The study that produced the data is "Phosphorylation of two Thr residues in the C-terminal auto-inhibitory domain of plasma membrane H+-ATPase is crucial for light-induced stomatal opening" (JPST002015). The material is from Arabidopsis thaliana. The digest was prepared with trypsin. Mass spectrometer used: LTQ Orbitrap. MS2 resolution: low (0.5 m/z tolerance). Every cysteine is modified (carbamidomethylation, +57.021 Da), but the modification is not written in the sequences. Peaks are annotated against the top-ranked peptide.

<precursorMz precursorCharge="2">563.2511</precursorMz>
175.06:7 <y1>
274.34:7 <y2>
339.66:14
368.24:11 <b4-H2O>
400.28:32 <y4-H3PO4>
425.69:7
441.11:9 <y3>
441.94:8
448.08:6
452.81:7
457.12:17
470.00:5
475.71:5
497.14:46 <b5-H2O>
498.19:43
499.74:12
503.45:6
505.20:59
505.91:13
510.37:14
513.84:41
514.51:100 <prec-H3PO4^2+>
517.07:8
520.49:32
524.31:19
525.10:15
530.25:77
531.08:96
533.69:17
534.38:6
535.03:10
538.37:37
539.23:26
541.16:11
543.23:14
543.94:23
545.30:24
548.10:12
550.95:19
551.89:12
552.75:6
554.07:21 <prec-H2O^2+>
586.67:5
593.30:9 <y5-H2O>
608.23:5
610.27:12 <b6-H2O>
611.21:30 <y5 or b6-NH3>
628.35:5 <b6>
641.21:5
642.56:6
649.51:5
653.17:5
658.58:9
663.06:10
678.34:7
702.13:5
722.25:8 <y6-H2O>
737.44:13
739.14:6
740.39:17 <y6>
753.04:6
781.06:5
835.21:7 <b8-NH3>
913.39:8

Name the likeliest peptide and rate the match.
1. EGAQELGS(ph)VR [99%]

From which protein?
Callose synthase 12 (CALS12, Q9ZT82), residues 1017 to 1026; number of other genes with the same peptide: 3.